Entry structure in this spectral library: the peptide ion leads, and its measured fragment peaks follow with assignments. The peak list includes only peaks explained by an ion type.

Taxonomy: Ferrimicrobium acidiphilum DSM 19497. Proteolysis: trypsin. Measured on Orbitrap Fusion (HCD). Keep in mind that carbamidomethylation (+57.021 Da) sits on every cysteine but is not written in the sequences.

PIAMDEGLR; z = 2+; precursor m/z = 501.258
x=183.149 y=55 <a2>
x=211.144 y=15 <b2>
x=282.181 y=9 <b3>
x=474.269 y=16 <y4>
x=589.299 y=8 <y5>
x=720.338 y=20 <y6>
x=791.375 y=100 <y7>
x=904.463 y=29 <y8>
Confidence: high

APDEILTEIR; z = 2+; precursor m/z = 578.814
x=141.103 y=13 <a2>
x=169.097 y=12 <b2>
x=213.087 y=26 <internal-PD>
x=284.125 y=17 <b3>
x=288.203 y=26 <y2>
x=342.131 y=22 <internal-PDE>
x=413.166 y=25 <b4>
x=518.292 y=22 <y4>
x=543.300 y=72 <y9^2+>
x=631.380 y=100 <y5>
x=744.462 y=48 <y6>
x=873.506 y=45 <y7>
x=988.537 y=88 <y8>
Confidence: high

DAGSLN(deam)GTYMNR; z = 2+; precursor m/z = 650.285
x=159.076 y=8 <a2>
x=187.071 y=11 <b2>
x=244.093 y=10 <b3>
x=303.130 y=2 <a4>
x=313.114 y=17 <b4-H2O>
x=331.124 y=12 <b4>
x=416.214 y=2 <a5>
x=420.206 y=7 <y3>
x=426.199 y=7 <b5-H2O>
x=444.208 y=2 <b5>
x=485.228 y=8 <y8^2+>
x=548.246 y=5 <y10-H2O^2+>
x=557.257 y=2 <y10^2+>
x=583.267 y=6 <y4>
x=641.284 y=2 <precursor-H2O^2+>
x=684.315 y=7 <y5>
x=741.336 y=14 <y6>
x=838.354 y=7 <y7-H2O>
x=839.341 y=5 <y7-NH3>
x=856.363 y=100 <y7>
x=951.435 y=3 <y8-H2O>
x=969.447 y=36 <y8>
x=1056.484 y=7 <y9>
x=1113.497 y=11 <y10>
Confidence: high

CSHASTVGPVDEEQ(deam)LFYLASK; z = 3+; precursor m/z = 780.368
x=234.145 y=38 <y2>
x=418.269 y=32 <y4>
x=581.332 y=37 <y5>
x=620.771 y=22 <b12^2+>
x=725.313 y=37 <b7-H2O>
x=728.403 y=80 <y6>
x=743.319 y=66 <b7>
x=800.339 y=100 <b8>
x=841.486 y=58 <y7>
x=970.526 y=36 <y8>
x=996.469 y=42 <b10>
x=1099.583 y=48 <y9>
x=1343.630 y=53 <y11>
Confidence: high